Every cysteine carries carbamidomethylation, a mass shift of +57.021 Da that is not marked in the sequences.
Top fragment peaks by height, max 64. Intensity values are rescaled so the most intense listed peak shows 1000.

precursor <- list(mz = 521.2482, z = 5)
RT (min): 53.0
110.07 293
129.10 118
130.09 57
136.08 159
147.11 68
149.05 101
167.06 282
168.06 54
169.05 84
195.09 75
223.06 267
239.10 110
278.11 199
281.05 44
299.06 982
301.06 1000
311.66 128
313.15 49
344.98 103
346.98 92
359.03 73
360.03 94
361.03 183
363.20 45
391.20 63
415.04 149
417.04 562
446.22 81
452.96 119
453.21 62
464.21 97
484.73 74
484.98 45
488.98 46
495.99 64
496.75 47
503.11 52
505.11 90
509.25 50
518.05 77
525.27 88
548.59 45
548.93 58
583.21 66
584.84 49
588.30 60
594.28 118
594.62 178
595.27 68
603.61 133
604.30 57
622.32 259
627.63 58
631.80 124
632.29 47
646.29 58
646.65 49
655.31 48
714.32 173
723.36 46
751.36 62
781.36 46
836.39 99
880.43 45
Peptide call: RCFKYDCFLHPFHATPNTYK
Probability: 90%
PTMs: only the fixed ones
Chemical formula: C120H168N32O30S2
Error: +0.0 ppm
Matched intensity: 21%
Backbone bonds with an ion: 8 of 19
From protein: Histone-lysine N-methyltransferase EZH2 (EZH2, Q15910)
Organism: Homo sapiens
Observed mass: 2601.205 Da
Order not fixed by the main ion series: R1-F3, K4-H10, P11-F12, N17-Y19
Peak labels: 110.07 -> imm H; 622.32 -> y5; 714.32 -> b10^2; 136.08 -> imm Y; 603.61 -> b13^3; 311.66 -> y5^2; 129.10 -> y1-H2O; 836.39 -> b12^2; 464.21 -> b3; 525.27 -> y4; 147.11 -> y1; 588.30 -> y10^2; 130.09 -> y1-NH3; 723.36 -> y6

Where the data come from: Derived from Homo sapiens. The sample: strain: RPMI8226; material: myeloma cell line immunoprecipitate; genotype: transfected with HA-EZH2 plasmid; treatment: anti-HA immunoprecipitation (bait HA-EZH2); extract: anti-HA immunoprecipitate, SDS-PAGE gel band, trypsin digest. The proteins underwent trypsin digestion. Data were collected with HCD fragmentation on LTQ Orbitrap.